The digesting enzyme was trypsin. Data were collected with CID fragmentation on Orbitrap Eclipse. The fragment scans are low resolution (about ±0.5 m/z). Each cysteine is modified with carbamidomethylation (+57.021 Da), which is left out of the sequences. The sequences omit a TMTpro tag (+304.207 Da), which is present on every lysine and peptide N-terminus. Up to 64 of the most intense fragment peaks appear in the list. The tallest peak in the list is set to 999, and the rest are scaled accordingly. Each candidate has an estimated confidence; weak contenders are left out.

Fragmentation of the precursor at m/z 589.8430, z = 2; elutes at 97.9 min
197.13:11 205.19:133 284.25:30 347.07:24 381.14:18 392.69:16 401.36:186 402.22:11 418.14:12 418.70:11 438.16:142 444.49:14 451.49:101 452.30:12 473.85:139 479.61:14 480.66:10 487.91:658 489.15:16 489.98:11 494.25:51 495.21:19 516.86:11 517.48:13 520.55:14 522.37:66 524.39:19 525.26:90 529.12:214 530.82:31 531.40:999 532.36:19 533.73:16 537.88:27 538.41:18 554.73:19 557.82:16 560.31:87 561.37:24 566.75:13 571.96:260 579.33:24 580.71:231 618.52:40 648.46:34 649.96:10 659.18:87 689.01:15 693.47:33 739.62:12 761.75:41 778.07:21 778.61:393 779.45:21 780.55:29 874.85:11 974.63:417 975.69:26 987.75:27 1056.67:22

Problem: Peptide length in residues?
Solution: Number of residues: 8.

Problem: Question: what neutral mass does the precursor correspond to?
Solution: The value is 1177.671 Da, the product of (m/z − 1.00728) and 2.

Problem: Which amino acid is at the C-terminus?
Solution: Valine, written V.

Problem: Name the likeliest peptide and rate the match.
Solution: IISCPVSV (good)

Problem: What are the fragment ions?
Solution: 205.19: y2, 401.36: y4, 402.22: y4 13C, 531.40: b2, 532.36: b2 13C, 580.71: prec-H2O²⁺, 618.52: b3, 648.46: y6, 778.61: b4, 779.45: b4 13C, 974.63: b6, 975.69: b6 13C

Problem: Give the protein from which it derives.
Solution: Sodium/potassium/calcium exchanger 1 (Slc24a1, Q91WD8), residues 1123 to 1130.